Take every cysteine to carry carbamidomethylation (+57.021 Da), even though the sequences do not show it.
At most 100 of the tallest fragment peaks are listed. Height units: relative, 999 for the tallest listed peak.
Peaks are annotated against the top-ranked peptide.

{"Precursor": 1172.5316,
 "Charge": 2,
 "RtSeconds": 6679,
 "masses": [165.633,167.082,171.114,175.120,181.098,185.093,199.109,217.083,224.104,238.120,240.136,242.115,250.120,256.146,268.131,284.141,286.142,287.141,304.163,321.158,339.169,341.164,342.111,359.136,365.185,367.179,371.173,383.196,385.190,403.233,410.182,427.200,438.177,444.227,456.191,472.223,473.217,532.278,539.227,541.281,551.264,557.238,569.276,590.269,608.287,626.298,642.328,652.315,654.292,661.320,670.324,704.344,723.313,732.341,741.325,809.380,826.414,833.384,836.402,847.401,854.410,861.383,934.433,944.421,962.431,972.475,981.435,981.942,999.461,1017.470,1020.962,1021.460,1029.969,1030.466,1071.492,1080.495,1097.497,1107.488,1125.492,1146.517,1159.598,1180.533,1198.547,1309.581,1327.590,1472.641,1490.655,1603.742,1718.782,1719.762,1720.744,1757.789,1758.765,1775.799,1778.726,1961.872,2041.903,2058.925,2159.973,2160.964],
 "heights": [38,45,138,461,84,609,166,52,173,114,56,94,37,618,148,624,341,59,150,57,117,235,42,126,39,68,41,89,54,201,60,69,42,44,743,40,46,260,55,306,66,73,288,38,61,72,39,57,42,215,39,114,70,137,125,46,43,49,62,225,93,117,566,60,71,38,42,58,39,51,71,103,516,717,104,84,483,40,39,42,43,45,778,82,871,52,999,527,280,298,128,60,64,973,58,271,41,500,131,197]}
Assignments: 175.12 -> y1, 304.16 -> y2, 403.23 -> y3, 532.28 -> y4, 661.32 -> y5, 847.40 -> y6, 934.43 -> y7, 1097.50 -> y8, 1198.55 -> y9, 1327.59 -> y10, 1490.66 -> y11, 1603.74 -> y12, 1718.78 -> y13, 1775.80 -> y14, 1961.87 -> y15, 981.44 -> y15 2+, 2058.93 -> y16, 1029.97 -> y16 2+, 2159.97 -> y17, 1080.50 -> y17 2+, 185.09 -> b2, 286.14 -> b3, 383.20 -> b4, 569.28 -> b5, 626.30 -> b6, 741.33 -> b7, 854.41 -> b8, 1017.47 -> b9, 1146.52 -> b10, 1180.53 -> y9-H2O, 1309.58 -> y10-H2O, 1472.64 -> y11-H2O, 1757.79 -> y14-H2O, 1758.77 -> y14-NH3, 2041.90 -> y16-NH3, 1020.96 -> y16-H2O 2+, 1021.46 -> y16-NH3 2+, 1071.49 -> y17-H2O 2+, 167.08 -> b2-H2O, 268.13 -> b3-H2O, 365.19 -> b4-H2O, 551.26 -> b5-H2O, 608.29 -> b6-H2O, 723.31 -> b7-H2O, 836.40 -> b8-H2O, 999.46 -> b9-H2O, 541.28 -> a5, 826.41 -> a8, 171.11 -> int. PT-CO, 181.10 -> int. PT-H2O, 199.11 -> int. PT, 256.15 -> int. PW-CO, 284.14 -> int. PW, 341.16 -> int. PWG, 359.14 -> int. WGD, 367.18 -> int. TPW-H2O, 385.19 -> int. TPW, 456.19 -> int. PWGD, 472.22 -> int. WGDL, 654.29 -> int. PTPWGD, 732.34 -> int. PWGDLY, 981.94 -> y15 2+ iso1, 1030.47 -> y16 2+ iso1, 2160.96 -> y17 iso1
Sequences that fit: {"SPTPWGDLYETYSWEEVER": 0.99}
Modifications: none
Chemical formula: C107H146N24O36
Explained intensity: 86%
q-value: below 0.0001
Protein's organism: Bombyx mori
Precursor neutral mass: 2343.049 Da

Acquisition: Species: Bombyx mori. The proteins underwent trypsin digestion. Spectra were recorded on Orbitrap Exploris 480 using HCD fragmentation.